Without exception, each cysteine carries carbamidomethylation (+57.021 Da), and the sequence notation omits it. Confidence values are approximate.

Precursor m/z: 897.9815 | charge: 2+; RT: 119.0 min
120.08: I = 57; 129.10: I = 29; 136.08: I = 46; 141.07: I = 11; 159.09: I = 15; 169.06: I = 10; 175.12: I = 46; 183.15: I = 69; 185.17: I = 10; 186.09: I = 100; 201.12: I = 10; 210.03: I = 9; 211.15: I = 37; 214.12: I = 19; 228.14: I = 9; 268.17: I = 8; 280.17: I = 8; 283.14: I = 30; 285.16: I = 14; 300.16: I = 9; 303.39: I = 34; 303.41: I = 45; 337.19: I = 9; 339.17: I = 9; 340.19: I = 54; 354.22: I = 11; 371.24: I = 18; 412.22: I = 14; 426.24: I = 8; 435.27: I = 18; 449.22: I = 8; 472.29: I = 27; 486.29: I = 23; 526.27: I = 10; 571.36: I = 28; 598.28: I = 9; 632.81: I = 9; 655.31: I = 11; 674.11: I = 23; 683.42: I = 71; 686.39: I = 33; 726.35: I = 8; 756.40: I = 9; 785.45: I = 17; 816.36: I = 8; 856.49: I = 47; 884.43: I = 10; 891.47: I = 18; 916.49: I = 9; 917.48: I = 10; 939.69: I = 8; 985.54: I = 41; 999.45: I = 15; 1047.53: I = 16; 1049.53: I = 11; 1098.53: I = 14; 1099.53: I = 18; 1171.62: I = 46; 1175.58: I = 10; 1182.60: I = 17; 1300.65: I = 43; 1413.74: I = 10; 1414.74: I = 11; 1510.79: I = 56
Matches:
1. ANVPIEWEAVDVTPVR, probability 99%
Molecular formula: C81H127N21O25
Error: +9.6 ppm
Backbone bonds with an ion: 13 of 15
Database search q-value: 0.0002
Protein match: Probable isocitrate dehydrogenase [NAD] subunit alpha, mitochondrial (Idh3a, Q9VWH4)
Protein's organism: Drosophila melanogaster
Termini: one end was not made by the enzyme
Fragment annotation: 175.12 (y1), 371.24 (y3), 472.29 (y4), 571.36 (y5), 686.39 (y6), 785.45 (y7), 856.49 (y8), 985.54 (y9), 1171.62 (y10), 1300.65 (y11), 1413.74 (y12), 1510.79 (y13), 186.09 (b2), 285.16 (b3), 354.22 (y3-NH3), 169.06 (b2-NH3), 300.16 (internal-EAV), 340.19 (internal-PIE), 526.27 (internal-PIEW), 655.31 (internal-PIEWE), 726.35 (internal-PIEWEA), 159.09 (imm(W)), 1414.74 (y12+i)

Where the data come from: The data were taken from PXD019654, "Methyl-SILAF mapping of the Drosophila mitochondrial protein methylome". The sample analysed here came from Drosophila melanogaster. Digestion enzyme: trypsin. The method of fragmentation was HCD.